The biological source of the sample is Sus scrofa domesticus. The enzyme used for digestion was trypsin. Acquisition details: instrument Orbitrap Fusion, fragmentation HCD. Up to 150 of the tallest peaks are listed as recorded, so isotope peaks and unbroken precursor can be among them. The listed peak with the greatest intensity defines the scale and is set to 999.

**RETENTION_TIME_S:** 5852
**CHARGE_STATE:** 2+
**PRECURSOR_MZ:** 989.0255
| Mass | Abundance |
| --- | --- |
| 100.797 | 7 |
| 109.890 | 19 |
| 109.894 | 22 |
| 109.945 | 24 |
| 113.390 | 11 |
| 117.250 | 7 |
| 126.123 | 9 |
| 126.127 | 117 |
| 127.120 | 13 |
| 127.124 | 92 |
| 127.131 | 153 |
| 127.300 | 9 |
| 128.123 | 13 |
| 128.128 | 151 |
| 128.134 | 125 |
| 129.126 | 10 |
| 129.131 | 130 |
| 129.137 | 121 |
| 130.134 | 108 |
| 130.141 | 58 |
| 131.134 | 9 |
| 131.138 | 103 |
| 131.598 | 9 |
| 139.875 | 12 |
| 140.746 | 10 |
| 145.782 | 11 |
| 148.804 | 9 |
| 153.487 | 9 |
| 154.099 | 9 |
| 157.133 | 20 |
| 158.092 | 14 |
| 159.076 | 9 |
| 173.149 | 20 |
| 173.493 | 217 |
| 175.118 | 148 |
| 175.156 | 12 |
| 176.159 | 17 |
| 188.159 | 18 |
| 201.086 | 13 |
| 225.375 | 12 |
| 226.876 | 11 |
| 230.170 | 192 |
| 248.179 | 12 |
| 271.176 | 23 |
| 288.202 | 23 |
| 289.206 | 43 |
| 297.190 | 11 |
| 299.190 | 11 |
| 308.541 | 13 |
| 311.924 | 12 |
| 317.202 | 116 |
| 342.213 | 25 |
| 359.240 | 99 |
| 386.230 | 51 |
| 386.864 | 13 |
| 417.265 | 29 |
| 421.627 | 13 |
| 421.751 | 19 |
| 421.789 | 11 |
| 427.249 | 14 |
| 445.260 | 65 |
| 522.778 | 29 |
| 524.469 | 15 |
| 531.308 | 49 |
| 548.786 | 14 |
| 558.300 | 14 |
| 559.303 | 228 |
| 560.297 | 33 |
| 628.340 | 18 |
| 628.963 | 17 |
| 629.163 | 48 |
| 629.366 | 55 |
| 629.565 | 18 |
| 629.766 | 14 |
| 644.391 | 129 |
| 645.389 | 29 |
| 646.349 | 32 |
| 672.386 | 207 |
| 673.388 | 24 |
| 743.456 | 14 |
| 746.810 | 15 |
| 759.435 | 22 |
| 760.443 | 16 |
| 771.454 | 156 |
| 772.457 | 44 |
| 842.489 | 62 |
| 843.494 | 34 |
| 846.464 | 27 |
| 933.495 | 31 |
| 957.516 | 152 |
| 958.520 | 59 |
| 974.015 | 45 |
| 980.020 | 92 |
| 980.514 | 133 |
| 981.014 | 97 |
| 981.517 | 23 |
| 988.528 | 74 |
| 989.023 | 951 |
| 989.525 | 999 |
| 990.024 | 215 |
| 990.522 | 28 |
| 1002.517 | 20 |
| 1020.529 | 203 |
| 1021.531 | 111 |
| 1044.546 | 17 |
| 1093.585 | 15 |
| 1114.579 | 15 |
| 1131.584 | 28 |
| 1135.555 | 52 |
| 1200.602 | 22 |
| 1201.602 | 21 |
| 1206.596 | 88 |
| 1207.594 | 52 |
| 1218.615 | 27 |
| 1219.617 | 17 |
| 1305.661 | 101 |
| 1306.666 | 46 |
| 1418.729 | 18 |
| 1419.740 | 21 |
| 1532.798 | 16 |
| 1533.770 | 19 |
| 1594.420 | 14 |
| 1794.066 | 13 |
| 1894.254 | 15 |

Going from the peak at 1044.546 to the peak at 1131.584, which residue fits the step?
The observed gap, 87.038, agrees with the residue mass of serine (S), 87.032.

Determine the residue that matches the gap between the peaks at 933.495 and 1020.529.
A residue mass of 87.032, that of serine (S), matches the observed gap of 87.034.

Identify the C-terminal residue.
R (arginine).

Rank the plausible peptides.
(tmt)-SQNIVADSSSLSAEAIR (99%)

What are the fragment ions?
{"126.123": "tag reporter", "126.127": "tag reporter", "127.120": "tag reporter", "127.124": "tag reporter", "127.131": "tag reporter", "128.123": "tag reporter", "128.128": "tag reporter", "128.134": "tag reporter", "129.126": "tag reporter", "129.131": "tag reporter", "129.137": "tag reporter", "130.134": "tag reporter", "130.141": "tag reporter", "131.134": "tag reporter", "131.138": "tag reporter", "158.092": "y_1-NH3", "159.076": "internal SA", "175.118": "y_1", "201.086": "internal AE", "230.170": "intact tag", "271.176": "y_2-NH3", "288.202": "y_2", "289.206": "a_1", "317.202": "b_1", "342.213": "y_3-NH3", "359.240": "y_3", "417.265": "a_2", "427.249": "b_2-H2O", "445.260": "b_2", "531.308": "a_3", "559.303": "b_3", "628.340": "y_6-H2O", "644.391": "a_4", "645.389": "a_4 iso1", "646.349": "y_6", "672.386": "b_4", "673.388": "b_4 iso1", "743.456": "a_5", "759.435": "y_7", "760.443": "y_7 iso1", "771.454": "b_5", "772.457": "b_5 iso1", "842.489": "b_6", "843.494": "b_6 iso1", "846.464": "y_8", "933.495": "y_9", "957.516": "b_7", "958.520": "b_7 iso1", "980.020": "prec-H2O(2+)", "980.514": "prec-NH3(2+)", "981.014": "prec-NH3(2+) iso1", "981.517": "prec-NH3(2+) iso2", "989.023": "prec(2+)", "989.525": "prec(2+) iso1", "990.024": "prec(2+) iso2", "990.522": "prec(2+) iso3", "1002.517": "y_10-H2O", "1020.529": "y_10", "1021.531": "y_10 iso1", "1044.546": "b_8", "1131.584": "b_9", "1135.555": "y_11", "1200.602": "b_10-H2O", "1201.602": "b_10-H2O iso1", "1206.596": "y_12", "1207.594": "y_12 iso1", "1218.615": "b_10", "1219.617": "b_10 iso1", "1305.661": "y_13", "1306.666": "y_13 iso1", "1418.729": "b_12", "1419.740": "b_12 iso1", "1532.798": "y_15"}

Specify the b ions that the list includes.
b1, b2, b3, b4, b5, b6, b7, b8, b9, b10 and b12.

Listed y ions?
y1, y2, y3, y6, y7, y8, y9, y10, y11, y12, y13 and y15.

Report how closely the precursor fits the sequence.
We calculate m/z 989.0261, so the error is -0.7 ppm.